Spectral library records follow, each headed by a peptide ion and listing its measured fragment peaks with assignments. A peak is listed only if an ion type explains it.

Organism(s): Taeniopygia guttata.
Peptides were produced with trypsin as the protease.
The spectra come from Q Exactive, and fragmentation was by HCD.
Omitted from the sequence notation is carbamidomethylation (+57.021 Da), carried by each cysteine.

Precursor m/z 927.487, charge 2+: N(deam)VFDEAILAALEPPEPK
- 129.10 | 34 y1-H2O
- 130.09 | 13 y1-NH3
- 147.11 | 27 y1
- 187.11 | 18 a2
- 215.10 | 7 b2
- 244.16 | 21 y2
- 256.17 | 6 internal-LAA
- 324.15 | 16 internal-EPP
- 463.18 | 6 internal-FDEA
- 567.31 | 100 y5
- 677.27 | 19 b6
- 696.35 | 10 y6
- 790.36 | 11 b7
- 880.47 | 16 y8
- 951.51 | 24 y9
- 974.49 | 6 b9
- 1045.54 | 12 b10
- 1064.60 | 23 y10
- 1177.67 | 13 y11
Certainty: 90%